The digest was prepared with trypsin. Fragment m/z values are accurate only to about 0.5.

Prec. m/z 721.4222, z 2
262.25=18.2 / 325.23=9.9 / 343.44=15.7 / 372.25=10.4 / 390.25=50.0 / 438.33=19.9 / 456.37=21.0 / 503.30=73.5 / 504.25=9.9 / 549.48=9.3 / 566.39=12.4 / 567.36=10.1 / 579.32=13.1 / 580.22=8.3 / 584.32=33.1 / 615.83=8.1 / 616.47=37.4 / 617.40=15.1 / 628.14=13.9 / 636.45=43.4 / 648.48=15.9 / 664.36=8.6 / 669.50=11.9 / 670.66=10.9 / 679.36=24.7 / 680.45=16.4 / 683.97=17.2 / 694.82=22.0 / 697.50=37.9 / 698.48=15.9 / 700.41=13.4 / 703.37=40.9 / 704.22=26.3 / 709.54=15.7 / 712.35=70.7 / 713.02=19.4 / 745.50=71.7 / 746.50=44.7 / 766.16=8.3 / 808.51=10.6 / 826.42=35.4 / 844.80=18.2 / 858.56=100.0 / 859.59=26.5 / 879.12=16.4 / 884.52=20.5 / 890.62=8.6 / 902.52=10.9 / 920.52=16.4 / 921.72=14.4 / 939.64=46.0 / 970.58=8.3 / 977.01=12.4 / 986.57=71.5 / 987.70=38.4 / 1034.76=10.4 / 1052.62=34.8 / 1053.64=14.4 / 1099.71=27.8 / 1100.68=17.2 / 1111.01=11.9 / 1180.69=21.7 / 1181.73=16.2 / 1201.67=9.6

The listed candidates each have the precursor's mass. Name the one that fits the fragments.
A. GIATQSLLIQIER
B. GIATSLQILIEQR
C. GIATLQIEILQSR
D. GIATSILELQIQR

Chosen: C (GIATLQIEILQSR). Matched b and y ions per candidate: 4 for A, 3 for B, 17 for C and 3 for D.

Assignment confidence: firm, 99%
Assignments: 262.25 y2, 390.25 y3, 503.30 y4, 616.47 y5, 745.50 y6, 858.56 y7, 986.57 y8, 1099.71 y9, 636.45 y11^2, 456.37 b5, 584.32 b6, 697.50 b7, 826.42 b8, 939.64 b9, 1052.62 b10, 1180.69 b11, 372.25 y3-H2O, 325.23 b4-H2O, 438.33 b5-H2O, 566.39 b6-H2O, 679.36 b7-H2O, 808.51 b8-H2O, 1034.76 b10-H2O, 669.50 a7, 712.35 precursor-H2O^2, 504.25 y4 13C, 617.40 y5 13C, 698.48 b7 13C, 746.50 y6 13C, 859.59 y7 13C, 987.70 y8 13C, 1053.64 b10 13C, 1100.68 y9 13C, 1181.73 b11 13C